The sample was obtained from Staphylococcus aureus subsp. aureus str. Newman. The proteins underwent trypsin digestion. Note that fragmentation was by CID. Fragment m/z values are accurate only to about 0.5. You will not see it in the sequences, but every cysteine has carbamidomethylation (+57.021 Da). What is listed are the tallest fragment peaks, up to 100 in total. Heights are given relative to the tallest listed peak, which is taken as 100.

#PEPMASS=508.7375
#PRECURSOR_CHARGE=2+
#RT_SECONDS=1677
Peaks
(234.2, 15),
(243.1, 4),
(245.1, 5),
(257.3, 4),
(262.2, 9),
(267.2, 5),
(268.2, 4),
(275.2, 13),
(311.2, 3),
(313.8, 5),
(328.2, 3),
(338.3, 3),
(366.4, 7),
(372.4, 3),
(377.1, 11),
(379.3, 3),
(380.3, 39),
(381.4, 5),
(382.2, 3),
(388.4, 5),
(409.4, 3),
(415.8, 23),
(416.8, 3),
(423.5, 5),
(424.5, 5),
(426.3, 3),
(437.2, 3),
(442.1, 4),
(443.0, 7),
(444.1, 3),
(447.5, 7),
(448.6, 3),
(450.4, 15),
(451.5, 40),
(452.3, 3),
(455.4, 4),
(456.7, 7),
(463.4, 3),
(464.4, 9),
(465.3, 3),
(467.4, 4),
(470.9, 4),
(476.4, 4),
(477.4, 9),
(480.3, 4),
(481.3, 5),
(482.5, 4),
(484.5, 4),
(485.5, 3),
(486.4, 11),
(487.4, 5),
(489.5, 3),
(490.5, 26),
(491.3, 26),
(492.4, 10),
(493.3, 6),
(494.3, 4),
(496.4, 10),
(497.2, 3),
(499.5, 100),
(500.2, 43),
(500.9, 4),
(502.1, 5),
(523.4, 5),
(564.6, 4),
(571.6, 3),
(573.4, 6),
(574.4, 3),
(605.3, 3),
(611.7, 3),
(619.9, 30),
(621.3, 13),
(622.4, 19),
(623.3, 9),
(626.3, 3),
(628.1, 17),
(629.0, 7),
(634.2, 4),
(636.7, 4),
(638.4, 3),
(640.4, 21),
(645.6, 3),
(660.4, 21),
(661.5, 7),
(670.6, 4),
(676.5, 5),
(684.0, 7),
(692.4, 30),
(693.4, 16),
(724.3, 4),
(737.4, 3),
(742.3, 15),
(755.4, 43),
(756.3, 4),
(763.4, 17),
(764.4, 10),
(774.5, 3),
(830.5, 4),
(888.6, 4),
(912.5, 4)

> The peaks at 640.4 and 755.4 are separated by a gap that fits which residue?
The gap equals 115.0 and corresponds to aspartate (D), which has a residue mass of 115.0.

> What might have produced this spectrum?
{"NFDYSDKK": "secure"}

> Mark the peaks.
y2	275.2
y4	477.4
y5	640.4
y6	755.4
y7++	451.5
b2	262.2
b3	377.1
b6	742.3
y2-H2O	257.3
b2-NH3	245.1
b6-H2O	724.3
a2	234.2
p-H2O++	499.5
y6 isotope	756.3

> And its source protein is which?
HTH-type transcriptional regulator SarZ (NWMN_2286, A0A0H3KA72), residues 141 to 148.